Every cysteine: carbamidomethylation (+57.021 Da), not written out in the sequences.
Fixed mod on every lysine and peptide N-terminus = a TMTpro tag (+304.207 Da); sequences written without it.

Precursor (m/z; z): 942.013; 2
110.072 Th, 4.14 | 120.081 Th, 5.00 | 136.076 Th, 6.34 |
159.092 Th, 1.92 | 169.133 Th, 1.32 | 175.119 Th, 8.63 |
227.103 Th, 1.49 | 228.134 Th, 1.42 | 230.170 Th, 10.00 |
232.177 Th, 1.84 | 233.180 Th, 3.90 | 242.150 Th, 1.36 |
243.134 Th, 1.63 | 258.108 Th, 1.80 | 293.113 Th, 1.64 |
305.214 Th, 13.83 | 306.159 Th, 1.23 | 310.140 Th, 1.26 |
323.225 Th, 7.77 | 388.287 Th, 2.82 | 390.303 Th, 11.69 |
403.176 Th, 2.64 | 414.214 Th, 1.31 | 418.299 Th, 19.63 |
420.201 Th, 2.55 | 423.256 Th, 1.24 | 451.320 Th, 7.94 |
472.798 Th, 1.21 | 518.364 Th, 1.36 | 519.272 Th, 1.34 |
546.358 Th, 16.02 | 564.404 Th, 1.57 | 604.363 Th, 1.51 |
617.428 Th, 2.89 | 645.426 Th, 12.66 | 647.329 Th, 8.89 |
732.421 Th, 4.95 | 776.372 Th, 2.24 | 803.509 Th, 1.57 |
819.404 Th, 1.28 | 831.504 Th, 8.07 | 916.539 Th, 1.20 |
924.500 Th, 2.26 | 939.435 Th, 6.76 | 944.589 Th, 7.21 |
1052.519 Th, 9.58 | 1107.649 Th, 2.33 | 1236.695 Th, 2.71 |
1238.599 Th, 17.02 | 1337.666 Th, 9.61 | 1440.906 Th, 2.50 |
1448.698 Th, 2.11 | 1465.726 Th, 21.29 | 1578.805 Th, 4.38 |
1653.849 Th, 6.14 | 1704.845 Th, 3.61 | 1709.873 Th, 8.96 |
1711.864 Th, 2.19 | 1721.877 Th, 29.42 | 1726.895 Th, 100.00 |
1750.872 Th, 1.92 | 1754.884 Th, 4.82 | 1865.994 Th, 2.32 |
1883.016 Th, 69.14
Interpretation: IQVWLYEQVNMR
ID confidence: 99%
Modifications: only the fixed ones; Chemical formula: C80[13C]7H136N20[15N]2O22S; Calculated mass: 1882.0096 Da; Bonds covered: 11 of 11; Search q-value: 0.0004; Neutral mass: 1882.011 Da
Marked peaks:
y1+ 175.119
y2+ 306.159
y3+ 420.201
y4+ 519.272
y5+ 647.329
y6+ 776.372
y7+ 939.435
y8+ 1052.519
y9+ 1238.599
y10+ 1337.666
y11+ 1465.726
b1+ 418.299
b2+ 546.358
b3+ 645.426
b4+ 831.504
b5+ 944.589
b6+ 1107.649
b7+ 1236.695
y3-NH3+ 403.176
y11-NH3+ 1448.698
a1+ 390.303
a2+ 518.364
a3+ 617.428
a4+ 803.509
parent+ 1883.016
int. QVW 414.214
immonium Y 136.076
immonium W 159.092
intact tag 305.214

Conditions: Organism of origin: Python bivittatus. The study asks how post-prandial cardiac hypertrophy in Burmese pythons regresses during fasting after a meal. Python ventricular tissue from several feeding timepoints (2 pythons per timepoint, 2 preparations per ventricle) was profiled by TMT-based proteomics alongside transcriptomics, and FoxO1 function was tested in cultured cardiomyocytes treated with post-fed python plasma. Recorded for this sample: material: heart ventricle tissue; mixed: pooled feeding timepoints (TMT multiplex). Peptides were produced with trypsin as the protease. The data come from Q Exactive HF-X. These are deconvoluted peaks, so an ion of higher charge, the precursor included, can appear at its 1+ m/z.